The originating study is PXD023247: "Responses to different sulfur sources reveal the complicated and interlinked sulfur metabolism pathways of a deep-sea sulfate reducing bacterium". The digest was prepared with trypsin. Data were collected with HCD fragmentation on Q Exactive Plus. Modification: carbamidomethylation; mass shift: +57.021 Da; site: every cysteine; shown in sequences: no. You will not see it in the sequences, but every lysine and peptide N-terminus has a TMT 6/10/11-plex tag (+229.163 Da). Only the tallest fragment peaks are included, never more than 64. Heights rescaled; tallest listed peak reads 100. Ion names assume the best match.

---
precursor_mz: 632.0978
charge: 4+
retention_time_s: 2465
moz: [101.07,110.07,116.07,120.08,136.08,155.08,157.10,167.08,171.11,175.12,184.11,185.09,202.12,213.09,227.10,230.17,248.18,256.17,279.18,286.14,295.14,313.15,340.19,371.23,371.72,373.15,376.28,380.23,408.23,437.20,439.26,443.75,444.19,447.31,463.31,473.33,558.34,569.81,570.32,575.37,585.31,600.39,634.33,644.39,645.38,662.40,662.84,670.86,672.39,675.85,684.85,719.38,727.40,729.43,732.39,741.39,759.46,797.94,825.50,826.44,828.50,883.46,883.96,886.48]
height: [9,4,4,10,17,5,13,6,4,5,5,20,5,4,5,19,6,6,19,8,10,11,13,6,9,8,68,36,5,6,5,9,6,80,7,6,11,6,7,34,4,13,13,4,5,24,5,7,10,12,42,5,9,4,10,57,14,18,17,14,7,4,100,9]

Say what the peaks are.
376.28 → y1+
447.31 → y2+
575.37 → y3+
662.40 → y4+
759.46 → y5+
380.23 → y5++
569.81 → b7++
634.33 → b8++
684.85 → b9++
741.39 → b10++
797.94 → b11++
826.44 → b12++
883.96 → b13++
558.34 → y3-NH3+
644.39 → y4-H2O+
371.23 → y5-H2O++
371.72 → y5-NH3++
675.85 → b9-H2O++
732.39 → b10-H2O++
157.10 → internal PS-CO
167.08 → internal PS-H2O
171.11 → internal LG
185.09 → internal PS
213.09 → internal DP
286.14 → internal LGD
295.14 → internal PSQ-H2O
313.15 → internal PSQ
101.07 → immonium Q
136.08 → immonium Y
230.17 → whole tag
570.32 → b7++ isotope

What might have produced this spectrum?
* YYRPTEVETLLGDPSQAK | 99%

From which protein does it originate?
GDP-mannose 4,6-dehydratase (gmd, A0A6P1ZKI0), residues 301 to 318.

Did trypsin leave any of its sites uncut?
The peptide contains none.

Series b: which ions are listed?
b7, b8, b9, b10, b11, b12 and b13.